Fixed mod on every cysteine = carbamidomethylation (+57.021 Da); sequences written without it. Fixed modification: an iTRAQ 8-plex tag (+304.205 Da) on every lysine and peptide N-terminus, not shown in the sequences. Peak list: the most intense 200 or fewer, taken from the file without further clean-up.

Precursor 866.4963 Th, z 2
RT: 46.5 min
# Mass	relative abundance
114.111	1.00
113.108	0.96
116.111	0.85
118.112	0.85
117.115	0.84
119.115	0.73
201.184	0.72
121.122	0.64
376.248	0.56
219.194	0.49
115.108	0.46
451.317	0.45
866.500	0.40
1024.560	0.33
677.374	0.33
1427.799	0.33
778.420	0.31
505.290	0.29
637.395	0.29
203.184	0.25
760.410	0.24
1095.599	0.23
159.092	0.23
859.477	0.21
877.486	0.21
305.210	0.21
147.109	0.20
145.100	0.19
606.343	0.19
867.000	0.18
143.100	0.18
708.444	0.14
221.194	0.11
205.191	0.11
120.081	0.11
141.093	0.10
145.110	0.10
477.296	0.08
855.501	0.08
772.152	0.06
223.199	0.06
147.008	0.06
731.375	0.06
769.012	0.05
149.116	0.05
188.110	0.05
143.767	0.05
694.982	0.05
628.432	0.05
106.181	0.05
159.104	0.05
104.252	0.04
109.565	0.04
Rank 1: AETATVFAWK, very strong, 99%
Modifications: only the fixed ones; Formula: C67[13C]14H126N18[15N]2O21; Precursor error: -2.1 ppm; Intensity explained: 75%; Cleavages seen: 9 of 9; Protein match: Adenosylhomocysteinase (PCOR1329_LOCUS32417, A0ABN9STF1); Location: 92-101; Neutral mass: 1730.978 Da
Labelled peaks: 113.108 is reporter ion | 114.111 is reporter ion | 115.108 is reporter ion | 116.111 is reporter ion | 117.115 is reporter ion | 118.112 is reporter ion | 119.115 is reporter ion | 121.122 is reporter ion | 159.092 is Imm-W | 305.210 is tag ion | 376.248 is b1 | 451.317 is y1 | 477.296 is a2 | 505.290 is b2 | 606.343 is b3 | 637.395 is y2 | 677.374 is b4 | 760.410 is b5-H2O | 778.420 is b5 | 855.501 is y4 | 859.477 is b6-H2O | 866.500 is prec^2 | 867.000 is prec^2 13C | 877.486 is b6 | 1024.560 is b7 | 1095.599 is b8

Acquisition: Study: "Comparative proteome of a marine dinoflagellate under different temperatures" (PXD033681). Species sampled: Prorocentrum donghaiense. Sample conditions: material: cells; medium: K medium in filtered seawater (30 psu); itraq mix: 19, 22, 25 and 28 °C, two biological replicates each. The sample was digested using trypsin. Instrument: Q Exactive (fragmentation by HCD).